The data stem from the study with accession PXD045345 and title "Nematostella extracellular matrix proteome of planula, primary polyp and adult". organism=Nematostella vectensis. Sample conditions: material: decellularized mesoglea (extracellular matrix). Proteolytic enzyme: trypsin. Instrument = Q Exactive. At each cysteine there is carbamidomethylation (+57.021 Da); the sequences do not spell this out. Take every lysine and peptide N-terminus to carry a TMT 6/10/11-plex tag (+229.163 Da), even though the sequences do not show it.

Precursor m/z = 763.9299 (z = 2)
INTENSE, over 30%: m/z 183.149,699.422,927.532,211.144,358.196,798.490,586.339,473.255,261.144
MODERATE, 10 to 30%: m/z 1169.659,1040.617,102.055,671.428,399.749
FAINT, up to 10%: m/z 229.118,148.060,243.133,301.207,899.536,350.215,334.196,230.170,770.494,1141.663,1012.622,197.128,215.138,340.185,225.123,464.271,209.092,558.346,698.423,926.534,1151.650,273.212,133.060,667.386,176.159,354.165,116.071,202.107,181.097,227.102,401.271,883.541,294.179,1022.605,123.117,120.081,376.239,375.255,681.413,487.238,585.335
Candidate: AGDLLVELEPLE (high, 99%)
PTMs: only the fixed ones
Calculated mass: 1525.8442 Da
Precursor error: +0.7 ppm
Intensity explained: 92%
Bond coverage: 10 of 11
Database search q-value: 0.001
Cleavage: one end was not made by the enzyme
Fragment ions: internal PL-CO 183.15 | b5 699.42 | b7 927.53 | internal PL 211.14 | y3 358.20 | b6 798.49 | b4 586.34 | b3 473.26 | y2 261.14 | b9 1169.66 | b8 1040.62 | E immonium 102.06 | a5 671.43 | internal DL 229.12 | y1 148.06 | y2-H2O 243.13 | b1 301.21 | a7 899.54 | intact tag 230.17 | a6 770.49 | a9 1141.66 | a8 1012.62 | y3-H2O 340.19 | internal EP-H2O 209.09 | a4 558.35 | b9-H2O 1151.65 | a1 273.21 | internal EP 227.10 | b8-H2O 1022.61 | b5-H2O 681.41 | y4 487.24